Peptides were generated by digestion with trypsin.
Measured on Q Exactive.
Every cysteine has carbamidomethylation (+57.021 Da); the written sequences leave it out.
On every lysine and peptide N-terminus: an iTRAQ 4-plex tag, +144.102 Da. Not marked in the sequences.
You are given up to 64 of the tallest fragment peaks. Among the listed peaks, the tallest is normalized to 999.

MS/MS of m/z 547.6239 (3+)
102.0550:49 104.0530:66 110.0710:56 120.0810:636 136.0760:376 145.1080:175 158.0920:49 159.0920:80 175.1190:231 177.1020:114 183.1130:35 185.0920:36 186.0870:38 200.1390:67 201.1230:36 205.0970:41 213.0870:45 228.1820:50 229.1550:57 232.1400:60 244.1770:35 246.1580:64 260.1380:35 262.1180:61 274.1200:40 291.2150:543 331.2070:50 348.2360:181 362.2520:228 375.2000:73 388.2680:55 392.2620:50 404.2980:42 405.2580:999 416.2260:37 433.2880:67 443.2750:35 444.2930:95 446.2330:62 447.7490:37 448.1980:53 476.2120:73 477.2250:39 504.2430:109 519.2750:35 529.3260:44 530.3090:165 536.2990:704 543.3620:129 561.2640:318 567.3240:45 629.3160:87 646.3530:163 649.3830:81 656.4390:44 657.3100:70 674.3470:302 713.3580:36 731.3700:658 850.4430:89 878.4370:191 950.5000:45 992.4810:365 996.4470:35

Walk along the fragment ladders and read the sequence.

Precursor at m/z 547.6239 and 3+, hence neutral mass 1639.850 Da.

Reading the y ions from the C-terminus, with water plus a proton (19.018) as the start:
y1 291.2150: +272.1972 = K(+144.10)
y2 348.2360: +57.0210 = G
y3 405.2580: +57.0220 = G
y4 536.2990: +131.0410 = M
y5 649.3830: +113.0840 = L/I
How far from the last y ion to MH+? 991.47 = residues not identified by this step

b ladder from the N-terminus, baseline proton = 1.007:
b1 246.1580: +245.1507 = T with the terminal +144.10
b2 375.2000: +129.0420 = E
b3 504.2430: +129.0430 = E
b4 561.2640: +57.0210 = G
b5 674.3470: +113.0830 = L/I
b6 731.3700: +57.0230 = G
b7 878.4370: +147.0670 = F
b8 992.4810: +114.0440 = N

We match the spectrum to TEEGLGFNIMGGK, calculated mass 1639.848 Da. The steps do not tell L from I, so the letters chosen there are not shown by the ladders.

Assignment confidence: very strong
Fragment annotation: {"405.2580": "y3", "536.2990": "y4", "731.3700": "b6", "120.0810": "imm(F)", "291.2150": "y1", "992.4810": "b8", "561.2640": "b4", "674.3470": "b5", "878.4370": "b7", "348.2360": "y2", "145.1080": "whole tag", "646.3530": "a5", "177.1020": "internal GF-CO", "504.2430": "b3", "850.4430": "a7", "649.3830": "y5", "375.2000": "b2", "104.0530": "imm(M)", "246.1580": "b1", "262.1180": "internal FN", "331.2070": "y2-NH3", "102.0550": "imm(E)", "205.0970": "internal GF", "713.3580": "b6-H2O", "260.1380": "y4-NH3++", "519.2750": "y4-NH3"}